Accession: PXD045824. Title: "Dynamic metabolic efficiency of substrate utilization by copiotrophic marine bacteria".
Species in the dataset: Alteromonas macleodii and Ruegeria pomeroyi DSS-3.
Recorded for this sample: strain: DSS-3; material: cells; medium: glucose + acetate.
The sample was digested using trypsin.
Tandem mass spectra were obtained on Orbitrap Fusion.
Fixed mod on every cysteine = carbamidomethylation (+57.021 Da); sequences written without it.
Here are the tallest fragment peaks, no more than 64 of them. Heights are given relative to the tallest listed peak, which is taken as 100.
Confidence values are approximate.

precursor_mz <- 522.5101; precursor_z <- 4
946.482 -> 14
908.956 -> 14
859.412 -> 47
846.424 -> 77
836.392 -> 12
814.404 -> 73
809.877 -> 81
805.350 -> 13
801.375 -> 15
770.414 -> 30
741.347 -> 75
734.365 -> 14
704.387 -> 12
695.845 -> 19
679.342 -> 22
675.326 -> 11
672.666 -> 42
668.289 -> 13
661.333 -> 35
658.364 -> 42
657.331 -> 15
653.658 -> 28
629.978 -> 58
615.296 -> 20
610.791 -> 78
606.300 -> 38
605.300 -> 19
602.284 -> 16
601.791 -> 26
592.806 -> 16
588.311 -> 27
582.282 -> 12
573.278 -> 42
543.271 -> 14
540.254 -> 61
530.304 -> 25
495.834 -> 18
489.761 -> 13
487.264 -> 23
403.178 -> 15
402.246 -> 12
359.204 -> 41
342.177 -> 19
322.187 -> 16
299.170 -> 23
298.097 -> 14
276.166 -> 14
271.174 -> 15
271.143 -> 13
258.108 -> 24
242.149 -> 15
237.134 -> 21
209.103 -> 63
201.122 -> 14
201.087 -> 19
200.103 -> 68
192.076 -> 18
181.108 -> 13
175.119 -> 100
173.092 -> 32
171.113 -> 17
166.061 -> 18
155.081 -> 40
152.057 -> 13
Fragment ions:
* 175.12 = y1
* 809.88 = y14^2
* 741.35 = y13^2
* 814.40 = y8
* 200.10 = b3
* 540.25 = y14^3
* 629.98 = y17^3
* 859.41 = y15^2
* 672.67 = y19^3
* 573.28 = y15^3
* 359.20 = y3
* 606.30 = y16^3
* 661.33 = y12^2
* 653.66 = y18^3
* 588.31 = y6
* 487.26 = y5
* 299.17 = internal-GAAV
* 237.13 = internal-VH
* 342.18 = y3-17
* 171.11 = internal-AV
* 592.81 = y11^2
* 242.15 = internal-AAV
* 543.27 = y10^2
* 298.10 = internal-HC
* 271.14 = b4
Candidates, best first: {"AGAAVVHCHVRDPETGAPSR": "99%"}
Molecular formula: C86H139N31O28S; Calculated monoisotopic mass: 2086.0127 Da; Mass error: -0.7 ppm; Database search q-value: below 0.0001; Species: Ruegeria pomeroyi